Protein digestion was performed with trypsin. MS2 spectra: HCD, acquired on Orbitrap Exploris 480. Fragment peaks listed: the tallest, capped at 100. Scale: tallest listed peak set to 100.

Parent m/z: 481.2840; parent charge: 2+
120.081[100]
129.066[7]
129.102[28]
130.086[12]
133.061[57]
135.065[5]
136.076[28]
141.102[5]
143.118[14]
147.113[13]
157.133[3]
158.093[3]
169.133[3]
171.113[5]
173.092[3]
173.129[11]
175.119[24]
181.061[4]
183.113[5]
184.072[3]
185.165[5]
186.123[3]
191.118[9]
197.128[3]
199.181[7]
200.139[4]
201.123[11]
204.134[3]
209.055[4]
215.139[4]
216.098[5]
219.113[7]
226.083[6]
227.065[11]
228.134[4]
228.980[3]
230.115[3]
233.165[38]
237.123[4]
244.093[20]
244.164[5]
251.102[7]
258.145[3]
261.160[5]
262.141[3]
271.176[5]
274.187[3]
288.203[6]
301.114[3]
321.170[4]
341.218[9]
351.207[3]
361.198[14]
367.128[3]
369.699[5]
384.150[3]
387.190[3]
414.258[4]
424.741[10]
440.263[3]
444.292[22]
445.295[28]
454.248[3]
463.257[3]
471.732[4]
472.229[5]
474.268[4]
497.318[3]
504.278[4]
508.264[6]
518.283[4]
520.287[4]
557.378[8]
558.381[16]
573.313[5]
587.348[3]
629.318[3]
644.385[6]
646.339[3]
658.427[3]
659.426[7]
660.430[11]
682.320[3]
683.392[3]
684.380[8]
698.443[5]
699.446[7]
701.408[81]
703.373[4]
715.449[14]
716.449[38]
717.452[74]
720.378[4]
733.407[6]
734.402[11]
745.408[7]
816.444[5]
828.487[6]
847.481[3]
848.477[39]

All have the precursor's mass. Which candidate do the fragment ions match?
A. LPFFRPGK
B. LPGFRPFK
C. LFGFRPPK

C
The matched b and y ions number 4 for A, 3 for B and 10 for C.

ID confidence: near certain
Peak identities:
- y1, 147.113
- y2, 244.164
- y3, 341.218
- y4, 497.318
- y5, 644.385
- y6, 701.408
- y6²⁺, 351.207
- y7, 848.477
- y7²⁺, 424.741
- b2, 261.160
- y1-H2O, 129.102
- y1-NH3, 130.086
- y6-NH3, 684.380
- a2, 233.165
- int(GFR), 361.198
- int(FGFR), 508.264
- imm(F), 120.081
Looks chimeric with: DQGTIGVLR, 2+, precursor 479.77. Ions: y1 175.119, b2 244.093, y2 288.203, b3 301.114, y4 444.292, y5 557.378, y6 658.427, y7 715.449